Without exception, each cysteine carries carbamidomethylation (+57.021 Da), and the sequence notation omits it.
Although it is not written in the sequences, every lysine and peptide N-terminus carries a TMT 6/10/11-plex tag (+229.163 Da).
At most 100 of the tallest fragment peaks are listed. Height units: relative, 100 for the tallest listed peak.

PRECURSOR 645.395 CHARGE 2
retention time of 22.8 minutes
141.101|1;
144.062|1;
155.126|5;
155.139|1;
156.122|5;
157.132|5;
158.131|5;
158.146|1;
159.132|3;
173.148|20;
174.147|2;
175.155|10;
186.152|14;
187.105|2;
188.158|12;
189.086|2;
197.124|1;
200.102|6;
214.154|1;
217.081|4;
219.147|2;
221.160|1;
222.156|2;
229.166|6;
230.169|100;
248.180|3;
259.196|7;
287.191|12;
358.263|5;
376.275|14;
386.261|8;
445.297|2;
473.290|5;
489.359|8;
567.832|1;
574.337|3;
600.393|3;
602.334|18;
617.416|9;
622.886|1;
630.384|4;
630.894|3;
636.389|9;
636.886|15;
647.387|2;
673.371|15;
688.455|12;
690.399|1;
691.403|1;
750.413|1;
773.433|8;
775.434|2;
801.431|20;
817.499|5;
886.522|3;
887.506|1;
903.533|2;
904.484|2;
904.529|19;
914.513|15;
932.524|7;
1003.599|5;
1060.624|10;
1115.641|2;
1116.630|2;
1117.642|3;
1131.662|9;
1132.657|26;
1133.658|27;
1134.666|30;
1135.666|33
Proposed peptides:
- GVSEAQLK	99%
Modifications: only the fixed ones
Calculated mass: 1288.7756 Da
Matched intensity: 53%
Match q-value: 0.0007
Source protein: MPPA2 protein (HaLaN_01507, A0A699YG22)
Position in protein: 428-435
Observed mass: 1288.775 Da
Order not fixed by the main ion series: none
Marked peaks: 230.169: tag ion | 259.196: a1 | 287.191: b1 | 358.263: a2 | 376.275: y1 | 386.261: b2 | 445.297: a3 | 473.290: b3 | 489.359: y2 | 574.337: a4 | 600.393: y3-NH3 | 602.334: b4 | 617.416: y3 | 636.389: p-H2O²⁺ | 636.886: p-NH3²⁺ | 673.371: b5 | 688.455: y4 | 773.433: a6 | 801.431: b6 | 817.499: y5 | 886.522: y6-H2O | 887.506: y6-NH3 | 904.529: y6 | 914.513: b7 | 1003.599: y7

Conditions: The study profiles the proteins of extracellular vesicles isolated from the culture medium of the microalga Haematococcus pluvialis at three growth stages (green vegetative motile, green nonmotile, red nonmotile cyst), grown under high light and sodium acetate stress. Two biological replicates per stage were TMT-labelled, pooled, and fractionated by HPLC before LC-MS/MS. Conditions of this sample: organism: Haematococcus pluvialis; material: extracellular vesicles from culture medium; treatment: high light (350 µmol/m2/s) and sodium acetate (45 mM) stress; extract: exosome protein extraction kit, tryptic peptides; method: TMT labelling, HPLC fractionation, LC-MS/MS. Protease: trypsin.